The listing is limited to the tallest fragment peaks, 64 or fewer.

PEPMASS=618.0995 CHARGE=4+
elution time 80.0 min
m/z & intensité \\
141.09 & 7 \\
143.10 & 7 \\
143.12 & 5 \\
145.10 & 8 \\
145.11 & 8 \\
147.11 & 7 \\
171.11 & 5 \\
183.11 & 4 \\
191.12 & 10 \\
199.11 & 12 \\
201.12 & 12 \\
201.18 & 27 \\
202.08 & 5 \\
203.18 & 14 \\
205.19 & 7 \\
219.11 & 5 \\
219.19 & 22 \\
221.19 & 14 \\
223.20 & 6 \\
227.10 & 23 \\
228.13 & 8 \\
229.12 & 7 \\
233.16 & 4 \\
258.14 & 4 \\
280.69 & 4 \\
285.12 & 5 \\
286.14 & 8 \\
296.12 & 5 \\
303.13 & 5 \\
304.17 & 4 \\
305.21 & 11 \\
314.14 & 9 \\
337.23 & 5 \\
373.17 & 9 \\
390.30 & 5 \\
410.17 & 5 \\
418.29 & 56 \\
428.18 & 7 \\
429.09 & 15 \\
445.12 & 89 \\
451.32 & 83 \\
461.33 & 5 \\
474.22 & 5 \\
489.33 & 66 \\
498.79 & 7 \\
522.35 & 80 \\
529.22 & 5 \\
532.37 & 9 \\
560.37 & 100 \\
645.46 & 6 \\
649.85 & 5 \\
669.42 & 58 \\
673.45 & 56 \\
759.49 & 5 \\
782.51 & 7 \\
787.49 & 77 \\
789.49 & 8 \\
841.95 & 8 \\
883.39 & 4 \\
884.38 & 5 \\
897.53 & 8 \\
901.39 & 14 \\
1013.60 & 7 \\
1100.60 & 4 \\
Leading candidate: [+304.2054]-LAALNPESNTSGLDIFAK[+304.2054], 99%
PTMs: an iTRAQ 8-plex tag on the N-terminus and an iTRAQ 8-plex tag on K18 | Formula: C96[13C]14H181N27[15N]2O34 | Theoretical neutral mass: 2468.3736 Da | Precursor error: -1.9 ppm | Share of listed intensity explained: 71% | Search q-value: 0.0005 | Stretches of unproven order: P6-L13
Peak annotations:
| m/z | ion |
|---|---|
| 143.12 | internal GL-CO |
| 171.11 | internal GL |
| 191.12 | internal FA-CO |
| 199.11 | internal PE-CO |
| 201.12 | internal LD-CO |
| 202.08 | internal SN |
| 219.11 | internal FA |
| 227.10 | internal PE |
| 228.13 | internal LN |
| 229.12 | internal LD |
| 258.14 | internal SGL |
| 285.12 | internal SNT-H2O |
| 286.14 | internal GLD |
| 296.12 | internal PES-H2O |
| 303.13 | internal SNT |
| 305.21 | intact tag |
| 314.14 | internal PES |
| 373.17 | internal SGLD |
| 390.30 | a(1) |
| 418.29 | b(1) |
| 428.18 | internal NPES |
| 451.32 | y(1) |
| 461.33 | a(2) |
| 489.33 | b(2) |
| 522.35 | y(2) |
| 529.22 | internal PESNT |
| 532.37 | a(3) |
| 560.37 | b(3) |
| 645.46 | a(4) |
| 669.42 | y(3) |
| 673.45 | b(4) |
| 759.49 | a(5) |
| 782.51 | y(4) |
| 787.49 | b(5) |
| 841.95 | y(13)++ |
| 897.53 | y(5) |

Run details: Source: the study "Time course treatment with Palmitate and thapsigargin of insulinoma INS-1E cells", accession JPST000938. This one is from Rattus rattus. Conditions of this sample: material: INS-1E insulinoma cells; strain: INS-1E. Enzymatic digestion was performed using trypsin. These are HCD spectra acquired on LTQ Orbitrap Velos.